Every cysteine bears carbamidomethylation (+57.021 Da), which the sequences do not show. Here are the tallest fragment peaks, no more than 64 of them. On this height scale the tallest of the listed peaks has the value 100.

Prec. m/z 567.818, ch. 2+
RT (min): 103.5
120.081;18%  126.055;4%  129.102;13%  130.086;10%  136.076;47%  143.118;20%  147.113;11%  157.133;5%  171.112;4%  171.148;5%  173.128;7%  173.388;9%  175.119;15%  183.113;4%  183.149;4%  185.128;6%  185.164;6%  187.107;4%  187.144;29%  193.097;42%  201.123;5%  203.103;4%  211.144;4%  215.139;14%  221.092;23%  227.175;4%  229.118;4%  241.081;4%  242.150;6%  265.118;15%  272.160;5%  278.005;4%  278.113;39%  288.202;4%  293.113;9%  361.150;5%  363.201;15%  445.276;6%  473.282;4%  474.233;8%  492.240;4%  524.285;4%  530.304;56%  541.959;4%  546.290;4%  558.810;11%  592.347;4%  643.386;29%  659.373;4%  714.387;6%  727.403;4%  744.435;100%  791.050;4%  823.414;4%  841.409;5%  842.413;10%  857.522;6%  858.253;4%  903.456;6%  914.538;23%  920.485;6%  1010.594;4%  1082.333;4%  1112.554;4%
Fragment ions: 175.119 is y1+ +R, 288.202 is y2+ +L, 473.282 is y4+ +NA, 530.304 is y5+ +G, 643.386 is y6+ +I, 744.435 is y7+ +T, 857.522 is y8+ +I, 914.538 is y9+ +G, 221.092 is b2+ +GY, 278.113 is b3+ +G, 492.240 is b5+ +IT, 727.403 is y7-NH3+, 474.233 is b5-H2O+, 193.097 is a2+, 558.810 is parent-H2O++, 143.118 is internal GI-CO, 157.133 is internal AL-CO, 171.112 is internal GI, 185.128 is internal AL, 187.144 is internal IT-CO, 215.139 is internal IT, 272.160 is internal GIT, 136.076 is imm(Y)
Rank 1: GYGITIGNALR
Estimated confidence: 70%
Alternative assignments: GYGITLGNALR (confidence 25%)
Mass alone cannot separate the I and L versions.
Precursor neutral mass: 1133.621 Da

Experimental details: Conditions of this sample: organism: human gut microbiota; material: fecal microbes (stool). Proteins were cut into peptides with trypsin. MS instrument: Orbitrap Fusion | fragmentation: HCD.